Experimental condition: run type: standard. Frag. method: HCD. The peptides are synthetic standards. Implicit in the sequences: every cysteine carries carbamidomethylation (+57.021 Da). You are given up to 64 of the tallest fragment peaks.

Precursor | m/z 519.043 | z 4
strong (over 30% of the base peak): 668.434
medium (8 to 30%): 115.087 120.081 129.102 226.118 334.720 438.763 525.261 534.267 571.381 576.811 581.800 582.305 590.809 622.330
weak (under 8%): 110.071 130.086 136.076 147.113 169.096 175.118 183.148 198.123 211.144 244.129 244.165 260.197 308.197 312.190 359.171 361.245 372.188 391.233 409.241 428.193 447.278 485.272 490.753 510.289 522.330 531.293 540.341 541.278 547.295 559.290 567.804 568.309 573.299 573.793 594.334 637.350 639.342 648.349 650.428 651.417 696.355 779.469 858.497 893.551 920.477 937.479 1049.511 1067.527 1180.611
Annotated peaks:
immonium H 110.071
immonium F 120.081
y1-H2O 129.102
y1-NH3 130.086
y1 147.113
internal-LP-CO 183.148
internal-LP 211.144
b2-H2O 226.118
b2 244.129
y2 260.197
internal-PPL 308.197
internal-PLT 312.190
y6(2+) 334.720
internal-PGFG 359.171
y3 361.245
b3 372.188
internal-PPLT 409.241
y8-NH3(2+) 438.763
y8(2+) 447.278
b4 485.272
b9(2+) 490.753
internal-PPLTL 522.330
b10-H2O(2+) 525.261
b10(2+) 534.267
internal-PGFGSL 559.290
y5 571.381
b11-H2O(2+) 581.800
b11-H2O(2+) iso1 582.305
b11(2+) 590.809
a5 594.334
b5 622.330
b12(2+) 639.342
y6-H2O 650.428
y6 668.434
y7-NH3 779.469
y8 893.551
b10-H2O 1049.511
b10 1067.527
b11 1180.611
Leading candidate: DKQIHPGFGSLPQPPLTLK [very high, 99%]
Chemical formula: C96H153N25O26; Calculated mass: 2072.1419 Da; Explained intensity: 78%; Order not fixed by the main ion series: D1-K2, P6-G9, P15-L16